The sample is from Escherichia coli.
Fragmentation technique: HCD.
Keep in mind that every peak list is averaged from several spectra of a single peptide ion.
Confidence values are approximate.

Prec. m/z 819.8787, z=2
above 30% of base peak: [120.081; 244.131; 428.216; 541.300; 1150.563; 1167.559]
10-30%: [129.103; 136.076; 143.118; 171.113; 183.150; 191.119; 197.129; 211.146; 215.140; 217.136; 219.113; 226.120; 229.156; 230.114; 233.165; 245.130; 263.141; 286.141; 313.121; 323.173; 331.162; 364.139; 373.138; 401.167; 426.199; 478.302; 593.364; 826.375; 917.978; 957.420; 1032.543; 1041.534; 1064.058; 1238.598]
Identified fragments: 136.076: immonium Y, 143.118: a2, 171.113: b2, 286.141: b3, 313.121: y2, 373.138: int ADDA, 401.167: b4, 826.375: y6, 957.420: y7, 1167.559: y9, 1238.598: y10
Rank 1: VADDAPLMERVEYM
Match probability: 99%
PTMs: none | Elemental formula: C70H111N17O24S2 | Theoretical neutral mass: 1637.7429 Da | Cleavages seen: 7 of 13 | Source protein: Fe/S biogenesis protein NfuA (nfuA, P63020) | Protein's organism: Escherichia coli | Order taken from the database: V1-A2, P6-L7, E9-E12, Y13-M14